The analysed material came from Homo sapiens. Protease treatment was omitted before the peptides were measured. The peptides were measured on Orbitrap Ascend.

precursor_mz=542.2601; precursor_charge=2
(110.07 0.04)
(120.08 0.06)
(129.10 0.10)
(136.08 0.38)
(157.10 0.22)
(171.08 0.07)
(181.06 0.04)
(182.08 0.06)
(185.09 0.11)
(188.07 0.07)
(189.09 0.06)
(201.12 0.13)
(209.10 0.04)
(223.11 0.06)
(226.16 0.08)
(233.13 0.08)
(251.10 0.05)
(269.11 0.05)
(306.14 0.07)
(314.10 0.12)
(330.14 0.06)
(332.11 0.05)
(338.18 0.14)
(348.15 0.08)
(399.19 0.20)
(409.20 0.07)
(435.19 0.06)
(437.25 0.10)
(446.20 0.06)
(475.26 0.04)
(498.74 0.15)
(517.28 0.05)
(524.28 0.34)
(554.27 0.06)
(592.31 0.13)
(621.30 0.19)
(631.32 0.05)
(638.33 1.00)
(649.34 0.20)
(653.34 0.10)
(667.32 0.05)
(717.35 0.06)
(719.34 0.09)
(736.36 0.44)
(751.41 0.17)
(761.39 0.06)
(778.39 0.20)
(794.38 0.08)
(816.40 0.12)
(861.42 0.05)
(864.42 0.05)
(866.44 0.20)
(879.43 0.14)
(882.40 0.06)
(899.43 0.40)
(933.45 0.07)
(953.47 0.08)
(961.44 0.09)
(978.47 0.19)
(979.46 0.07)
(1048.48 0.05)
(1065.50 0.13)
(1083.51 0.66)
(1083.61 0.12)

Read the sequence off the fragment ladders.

The precursor ion (m/z 542.2601, charge 2+) has a neutral mass of 1082.506 Da.

y ladder, read from the C-terminal end, beginning with water plus a proton (19.018):
y ion 592.31: +573.29 = an unassigned stretch
y ion 649.34: +57.03 = G
y ion 736.36: +87.02 = S
y ion 899.43: +163.07 = Y
Spacing between the final y ion and MH+: 184.08 = possibly P + S (order not shown)

b series (read from the N-terminus; start 1.007, a proton):
b2 185.09: +184.08 = possibly P + S (order not shown)
b3 348.15: +163.06 = Y
b4 435.19: +87.04 = S
b ion 717.35: +282.16 = an unassigned stretch
b ion 864.42: +147.07 = F
b ion 978.47: +114.05 = N
MH+ minus water minus the last b ion: 87.03 = S

From b 717.35, y 592.31 and the neutral mass: 225.14 = possibly K + P (order not shown)

Putting the steps together: <184.08>YSG<225.14>FNS. This is not a full sequence.

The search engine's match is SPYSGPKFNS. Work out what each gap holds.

- SP: calculated 184.085, observed 184.08
- PK: calculated 225.148, observed 225.14
Its calculated mass is 1082.503 Da, and the precursor gives 1082.506.

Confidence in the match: 0.99
Fragment assignments: Imm-F = 120.08, Imm-Y = 136.08, a2 = 157.10, b2 = 185.09, b3-18 = 330.14, b3 = 348.15, b4 = 435.19, y9^2 = 498.74, y5 = 592.31, y6-18 = 631.32, y6 = 649.34, b7 = 717.35, y7-17 = 719.34, y7 = 736.36, b8 = 864.42, y8-17 = 882.40, y8 = 899.43, b9-17 = 961.44, b9 = 978.47, y9-17 = 979.46, prec = 1083.51
Probably mixed in: ESDINSVRY (2+, m/z 541.76): y1 = 182.08, b3 = 332.11, y2 = 338.18, y3 = 437.25, y4 = 524.28, y5 = 638.33, y6 = 751.41, y7 = 866.44, y8 = 953.47